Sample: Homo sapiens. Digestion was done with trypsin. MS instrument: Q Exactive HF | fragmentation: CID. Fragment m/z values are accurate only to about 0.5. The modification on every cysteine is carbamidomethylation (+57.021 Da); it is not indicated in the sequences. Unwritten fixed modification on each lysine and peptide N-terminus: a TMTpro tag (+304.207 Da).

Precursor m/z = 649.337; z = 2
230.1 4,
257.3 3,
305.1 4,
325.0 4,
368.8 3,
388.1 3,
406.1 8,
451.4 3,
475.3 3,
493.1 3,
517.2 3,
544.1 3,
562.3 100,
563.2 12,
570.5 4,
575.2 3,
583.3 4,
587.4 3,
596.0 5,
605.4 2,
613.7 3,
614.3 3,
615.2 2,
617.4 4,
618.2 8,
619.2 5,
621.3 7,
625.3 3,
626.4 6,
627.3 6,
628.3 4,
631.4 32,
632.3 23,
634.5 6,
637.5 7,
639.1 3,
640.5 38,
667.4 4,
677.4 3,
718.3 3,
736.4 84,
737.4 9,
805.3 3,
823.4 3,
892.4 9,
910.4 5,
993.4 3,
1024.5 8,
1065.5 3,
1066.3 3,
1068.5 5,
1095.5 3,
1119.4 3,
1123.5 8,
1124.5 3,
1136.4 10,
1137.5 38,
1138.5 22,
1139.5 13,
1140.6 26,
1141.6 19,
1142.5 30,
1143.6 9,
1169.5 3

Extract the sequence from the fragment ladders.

The precursor ion (m/z 649.337, charge 2+) has a neutral mass of 1296.659 Da.

Series: y; read from: C-terminus; start: water plus a proton (19.018):
y? 388.1: +369.1 = a stretch of undetermined residues
y? 562.3: +174.2 = perhaps S + S
y? 677.4: +115.1 = D
y? 892.4: +215.0 = a gap (could be N + T, or Q + S, in either order)
Final y -> MH+: 405.3 = T with the terminal +304.21

Start at 1.007 (a proton) and follow the b series from the N-terminus:
b1 406.1: +405.1 = T with the terminal +304.21
b3 621.3: +215.2 = a gap (could be N + T, or Q + S, in either order)
b4 736.4: +115.1 = D
b5 823.4: +87.0 = S
b6 910.4: +87.0 = S
b7 1024.5: +114.1 = N
b8 1123.5: +99.0 = V
From the final b ion to the full peptide (MH+, water subtracted): 156.2 = R

Sequence with mass gaps: T<215.2>DSSNVR.

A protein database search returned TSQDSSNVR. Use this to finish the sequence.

215.2 Da is SQ, whose residues add up to 215.091.
Whole peptide: calculated 1296.659 Da, measured 1296.659.

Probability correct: 0.99
Peak annotations: y3+ at 388.1; b1+ at 406.1; y5+ at 562.3; y5+ isotope at 563.2; b3+ at 621.3; parent-H2O++ at 640.5; y6+ at 677.4; b4-H2O+ at 718.3; b4+ at 736.4; b4+ isotope at 737.4; b5+ at 823.4; y8+ at 892.4; b6+ at 910.4; b7+ at 1024.5; a8+ at 1095.5; b8+ at 1123.5; b8+ isotope at 1124.5